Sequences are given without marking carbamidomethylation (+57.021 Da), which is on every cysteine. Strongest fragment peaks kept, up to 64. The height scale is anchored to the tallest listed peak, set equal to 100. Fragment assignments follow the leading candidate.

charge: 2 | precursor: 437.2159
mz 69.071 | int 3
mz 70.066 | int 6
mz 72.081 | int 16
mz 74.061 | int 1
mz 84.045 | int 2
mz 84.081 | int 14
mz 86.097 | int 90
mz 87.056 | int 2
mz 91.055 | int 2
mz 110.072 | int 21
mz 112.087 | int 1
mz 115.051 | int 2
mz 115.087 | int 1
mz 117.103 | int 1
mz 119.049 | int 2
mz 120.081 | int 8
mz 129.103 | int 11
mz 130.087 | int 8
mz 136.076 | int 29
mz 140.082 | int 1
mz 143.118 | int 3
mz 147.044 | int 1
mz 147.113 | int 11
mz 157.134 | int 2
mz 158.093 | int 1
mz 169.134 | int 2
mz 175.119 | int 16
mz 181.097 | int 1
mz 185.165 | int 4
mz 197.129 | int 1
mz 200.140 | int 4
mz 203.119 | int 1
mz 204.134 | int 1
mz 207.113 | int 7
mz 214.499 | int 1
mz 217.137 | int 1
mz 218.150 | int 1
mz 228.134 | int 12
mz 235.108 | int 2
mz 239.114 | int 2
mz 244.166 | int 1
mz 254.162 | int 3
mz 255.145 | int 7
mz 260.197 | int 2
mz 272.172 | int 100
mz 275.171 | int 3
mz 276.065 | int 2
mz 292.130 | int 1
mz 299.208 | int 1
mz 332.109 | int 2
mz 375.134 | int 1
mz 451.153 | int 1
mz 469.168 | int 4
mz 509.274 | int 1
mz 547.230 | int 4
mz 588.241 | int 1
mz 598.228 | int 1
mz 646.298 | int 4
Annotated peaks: y1 at 175.119 | y2 at 272.172 | y4 at 547.230 | y5 at 646.298 | b2 at 115.051 | b3 at 228.134 | y1-NH3 at 158.093 | y2-H2O at 254.162 | y2-NH3 at 255.145 | a2 at 87.056 | a3 at 200.140 | internal-CD at 276.065 | internal-VCD at 375.134 | imm. P at 70.066 | imm. V at 72.081 | imm. L/I at 86.097 | imm. R-NH3 at 112.087
Ranking:
#1 GGIVCDPR - 0.98
Modified residues: only the fixed ones
Intensity explained: 62%
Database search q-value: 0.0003
Protein match: NAD-specific glutamate dehydrogenase (gluD, Q99VD0)
Residues: 107-114
Protein's organism: Staphylococcus aureus
Residues whose order the peaks leave open: C5-D6

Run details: Sample species: Staphylococcus aureus. Experimental condition: strain: SA191REV (sequence type 239); material: cells; medium: LB. The protease used was trypsin. Source instrument: Q Exactive HF.